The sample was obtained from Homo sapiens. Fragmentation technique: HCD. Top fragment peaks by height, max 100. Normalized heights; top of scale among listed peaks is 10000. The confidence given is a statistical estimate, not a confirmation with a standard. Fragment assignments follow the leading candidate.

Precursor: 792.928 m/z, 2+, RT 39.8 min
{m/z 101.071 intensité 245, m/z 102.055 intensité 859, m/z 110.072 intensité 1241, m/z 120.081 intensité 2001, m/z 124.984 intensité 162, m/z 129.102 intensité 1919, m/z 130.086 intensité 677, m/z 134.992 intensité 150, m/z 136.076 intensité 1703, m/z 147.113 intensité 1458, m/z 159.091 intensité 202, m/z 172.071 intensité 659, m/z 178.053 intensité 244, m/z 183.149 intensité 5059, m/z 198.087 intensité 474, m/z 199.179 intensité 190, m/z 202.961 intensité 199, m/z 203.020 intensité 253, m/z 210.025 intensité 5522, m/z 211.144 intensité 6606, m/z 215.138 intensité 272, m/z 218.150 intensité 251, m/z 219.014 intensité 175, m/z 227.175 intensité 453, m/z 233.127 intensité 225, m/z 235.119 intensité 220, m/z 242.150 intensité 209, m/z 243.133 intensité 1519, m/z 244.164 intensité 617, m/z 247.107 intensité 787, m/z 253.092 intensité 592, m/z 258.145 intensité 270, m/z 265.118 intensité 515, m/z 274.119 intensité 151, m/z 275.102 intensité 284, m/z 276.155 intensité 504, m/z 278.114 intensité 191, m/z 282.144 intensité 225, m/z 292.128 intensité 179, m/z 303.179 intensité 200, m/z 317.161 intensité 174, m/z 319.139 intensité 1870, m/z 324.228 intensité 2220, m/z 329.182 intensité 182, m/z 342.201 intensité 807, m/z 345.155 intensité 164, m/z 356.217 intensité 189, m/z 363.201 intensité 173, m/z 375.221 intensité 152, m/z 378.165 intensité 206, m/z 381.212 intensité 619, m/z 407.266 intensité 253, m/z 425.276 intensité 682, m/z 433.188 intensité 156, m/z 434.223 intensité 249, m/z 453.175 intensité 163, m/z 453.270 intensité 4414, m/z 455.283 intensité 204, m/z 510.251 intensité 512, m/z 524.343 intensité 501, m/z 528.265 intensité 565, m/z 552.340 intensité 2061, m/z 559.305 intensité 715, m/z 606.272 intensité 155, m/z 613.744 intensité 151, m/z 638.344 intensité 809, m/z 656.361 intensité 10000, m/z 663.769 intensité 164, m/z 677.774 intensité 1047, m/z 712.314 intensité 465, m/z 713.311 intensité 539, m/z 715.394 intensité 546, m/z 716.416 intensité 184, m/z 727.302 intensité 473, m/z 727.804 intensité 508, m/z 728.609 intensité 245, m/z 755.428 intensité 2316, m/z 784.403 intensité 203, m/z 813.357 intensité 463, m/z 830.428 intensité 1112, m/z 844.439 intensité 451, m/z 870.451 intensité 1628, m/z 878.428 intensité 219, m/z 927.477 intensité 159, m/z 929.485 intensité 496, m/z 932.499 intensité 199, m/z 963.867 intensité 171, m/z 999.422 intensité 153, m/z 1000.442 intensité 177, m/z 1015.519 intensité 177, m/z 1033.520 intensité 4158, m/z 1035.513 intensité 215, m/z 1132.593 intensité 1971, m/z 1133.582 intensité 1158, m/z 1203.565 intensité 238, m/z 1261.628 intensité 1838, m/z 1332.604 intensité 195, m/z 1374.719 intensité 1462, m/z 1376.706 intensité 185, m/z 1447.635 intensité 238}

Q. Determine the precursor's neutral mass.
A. 1583.841 Da, from (m/z − 1.00728) × 2.

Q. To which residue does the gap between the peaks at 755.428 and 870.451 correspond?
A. Delta = 115.023; match: aspartate (D) (residue mass 115.027).

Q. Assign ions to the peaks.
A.
102.055  immonium E
129.102  y1-H2O
130.086  y1-NH3
136.076  immonium Y
147.113  y1
183.149  a2
199.179  internal LL-CO
211.144  b2
215.138  internal LE-CO
227.175  internal LL
243.133  internal LE
258.145  y2-H2O
276.155  y2
282.144  internal PPS
324.228  b3
342.201  internal LEV
356.217  internal LLE
375.221  y3
378.165  internal VYD
381.212  internal VPPS
425.276  a4
453.270  b4
455.283  internal LLEV
510.251  internal PPSVE
524.343  a5
552.340  b5
559.305  y5
638.344  y6-H2O
656.361  y6
715.394  b6
755.428  y7
830.428  b7
870.451  y8
929.485  b8
1015.519  y9-H2O
1033.520  y9
1132.593  y10
1261.628  y11
1374.719  y12

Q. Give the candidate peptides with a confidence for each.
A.
  PLLEVYDVPPSVEK, 99%